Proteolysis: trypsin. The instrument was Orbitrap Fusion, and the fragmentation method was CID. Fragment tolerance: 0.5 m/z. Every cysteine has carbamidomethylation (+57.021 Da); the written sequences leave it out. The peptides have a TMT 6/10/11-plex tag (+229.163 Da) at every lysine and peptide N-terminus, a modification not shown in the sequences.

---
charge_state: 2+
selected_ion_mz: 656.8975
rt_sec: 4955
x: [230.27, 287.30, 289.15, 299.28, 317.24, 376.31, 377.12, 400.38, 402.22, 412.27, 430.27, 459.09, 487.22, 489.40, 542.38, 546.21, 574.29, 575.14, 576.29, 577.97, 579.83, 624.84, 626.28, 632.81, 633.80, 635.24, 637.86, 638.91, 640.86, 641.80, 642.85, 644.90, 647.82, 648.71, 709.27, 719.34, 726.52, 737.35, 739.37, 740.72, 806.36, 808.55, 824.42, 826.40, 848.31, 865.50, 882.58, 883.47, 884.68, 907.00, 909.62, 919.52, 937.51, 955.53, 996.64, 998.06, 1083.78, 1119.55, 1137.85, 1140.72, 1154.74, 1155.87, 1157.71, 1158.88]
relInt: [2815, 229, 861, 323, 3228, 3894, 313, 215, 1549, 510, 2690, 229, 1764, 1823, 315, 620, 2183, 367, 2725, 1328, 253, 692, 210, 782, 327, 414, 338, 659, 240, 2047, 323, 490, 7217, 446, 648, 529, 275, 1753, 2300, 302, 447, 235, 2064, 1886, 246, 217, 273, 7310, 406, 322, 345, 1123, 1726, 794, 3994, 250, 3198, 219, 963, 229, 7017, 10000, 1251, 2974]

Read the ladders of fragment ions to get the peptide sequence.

Precursor m/z 656.8975 at 2+ works out to 1311.780 Da neutral mass.

Reading the y ions from the C-terminus, with water plus a proton (19.018) as the start:
y1 376.31: +357.29 = K(+229.16)
y2 489.40: +113.09 = L/I
y3 576.29: +86.89 = S
y4 739.37: +163.08 = Y
y5 826.40: +87.03 = S
y6 883.47: +57.07 = G
y7 996.64: +113.17 = L/I
Going from the last y ion to the whole peptide (MH+): 316.15 = S with the terminal +229.16

Take a proton (1.007) as the start and read the b series from the N-terminus:
b1 317.24: +316.23 = S with the terminal +229.16
b2 430.27: +113.03 = L/I
b3 487.22: +56.95 = G
b4 574.29: +87.07 = S
b5 737.35: +163.06 = Y
b6 824.42: +87.07 = S
b7 937.51: +113.09 = L/I
Step from the final b ion to the whole peptide (MH+ - H2O): 357.27 = K(+229.16)

Match: SIGSYSLK, calculated mass 1311.780 Da. The steps do not tell L from I, so the letters chosen there are not shown by the ladders.

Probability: 99%
Peaks accounted for: a1 (289.15); b1 (317.24); y1 (376.31); y1 isotope (377.12); a2 (402.22); b2-H2O (412.27); b2 (430.27); b3 (487.22); y2 (489.40); b4 (574.29); b4 isotope (575.14); y3 (576.29); precursor-H2O++ (647.82); b5-H2O (719.34); b5 (737.35); y4 (739.37); b6-H2O (806.36); y5-H2O (808.55); b6 (824.42); y5 (826.40); y6-H2O (865.50); y6 (883.47); b7-H2O (919.52); b7 (937.51); y7 (996.64)